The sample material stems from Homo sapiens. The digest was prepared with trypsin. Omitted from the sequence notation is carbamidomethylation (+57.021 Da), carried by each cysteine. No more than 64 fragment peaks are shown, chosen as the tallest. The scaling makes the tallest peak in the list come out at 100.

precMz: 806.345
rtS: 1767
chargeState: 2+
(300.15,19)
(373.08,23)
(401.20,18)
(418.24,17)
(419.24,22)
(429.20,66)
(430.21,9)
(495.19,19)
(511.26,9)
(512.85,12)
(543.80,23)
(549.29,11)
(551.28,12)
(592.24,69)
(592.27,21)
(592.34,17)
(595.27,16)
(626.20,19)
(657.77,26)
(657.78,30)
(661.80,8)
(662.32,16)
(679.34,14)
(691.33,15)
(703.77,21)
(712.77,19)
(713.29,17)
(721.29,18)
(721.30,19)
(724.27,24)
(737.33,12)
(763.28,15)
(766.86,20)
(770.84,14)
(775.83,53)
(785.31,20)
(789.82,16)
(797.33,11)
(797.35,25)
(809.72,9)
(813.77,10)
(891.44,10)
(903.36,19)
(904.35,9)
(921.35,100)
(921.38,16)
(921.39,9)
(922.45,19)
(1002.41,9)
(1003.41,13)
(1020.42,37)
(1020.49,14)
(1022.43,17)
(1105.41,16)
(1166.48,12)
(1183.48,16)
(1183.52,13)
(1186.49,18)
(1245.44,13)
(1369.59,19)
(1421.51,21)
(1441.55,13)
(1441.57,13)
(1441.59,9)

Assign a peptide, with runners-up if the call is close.
AVEEYVY(+79.97)EMRDK, probability 0.99

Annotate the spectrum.
m/z 300.15: b3
m/z 401.20: a4
m/z 418.24: y3
m/z 429.20: b4
m/z 549.29: y4
m/z 592.24: y8^2+
m/z 592.27: b5
m/z 691.33: b6
m/z 712.77: y10-NH3^2+
m/z 721.29: y10^2+
m/z 797.33: p-H2O^2+
m/z 921.35: y6
m/z 1002.41: y7-H2O
m/z 1003.41: y7-NH3
m/z 1020.42: y7
m/z 1166.48: y8-NH3
m/z 1183.48: y8
m/z 1441.57: y10

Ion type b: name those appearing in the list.
b3, b4, b5 and b6.

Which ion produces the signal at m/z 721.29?
Peak m/z 721.29 -> y10^2+: the last 10 residues (EEYVYEMRDK), charge 2+.

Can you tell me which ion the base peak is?
m/z 921.35, ion y6, the last 6 residues (YEMRDK), charge 1+.